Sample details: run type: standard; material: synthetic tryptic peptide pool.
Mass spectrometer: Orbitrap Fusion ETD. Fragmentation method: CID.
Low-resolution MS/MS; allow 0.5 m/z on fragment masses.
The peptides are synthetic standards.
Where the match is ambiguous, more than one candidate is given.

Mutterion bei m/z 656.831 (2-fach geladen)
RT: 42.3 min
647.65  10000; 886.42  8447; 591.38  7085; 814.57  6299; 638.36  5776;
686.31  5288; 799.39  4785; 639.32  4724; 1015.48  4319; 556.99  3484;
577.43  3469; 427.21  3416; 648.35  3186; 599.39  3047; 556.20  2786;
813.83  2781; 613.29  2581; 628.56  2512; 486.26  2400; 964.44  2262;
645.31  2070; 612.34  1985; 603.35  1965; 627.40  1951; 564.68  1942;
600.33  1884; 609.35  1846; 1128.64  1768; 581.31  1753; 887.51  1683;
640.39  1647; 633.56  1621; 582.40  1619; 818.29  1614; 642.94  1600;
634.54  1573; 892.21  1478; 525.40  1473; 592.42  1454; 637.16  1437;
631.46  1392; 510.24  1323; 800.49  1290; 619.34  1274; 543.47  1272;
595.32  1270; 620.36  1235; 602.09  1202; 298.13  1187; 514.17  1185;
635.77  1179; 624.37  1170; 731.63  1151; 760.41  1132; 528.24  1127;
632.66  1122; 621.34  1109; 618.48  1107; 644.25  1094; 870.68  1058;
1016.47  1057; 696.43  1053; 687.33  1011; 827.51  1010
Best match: SPLESLSLHGC(+57.02)L
Reliability: very strong
Runners-up: none in contention
Modified residues: carbamidomethylation on C11; Formula: C56H93N15O19S; Calculated mass: 1311.6493 Da; Share of listed intensity explained: 47%; Cleavages seen: 10 of 11; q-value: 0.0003; Precursor neutral mass: 1311.647 Da; Peptide ends: one end was not made by the enzyme
Assignments:
m/z 599.39: y5
m/z 686.31: y6
m/z 799.39: y7
m/z 886.42: y8
m/z 1015.48: y9
m/z 1128.64: y10
m/z 613.29: y11 2+
m/z 298.13: b3
m/z 427.21: b4
m/z 514.17: b5
m/z 627.40: b6
m/z 827.51: b8
m/z 964.44: b9
m/z 591.38: b11 2+
m/z 581.31: y5-H2O
m/z 609.35: b6-H2O
m/z 696.43: b7-H2O
m/z 486.26: y4 or a5
m/z 647.65: prec-H2O 2+
m/z 687.33: y6 isotope
m/z 800.49: y7 isotope
m/z 887.51: y8 isotope
m/z 1016.47: y9 isotope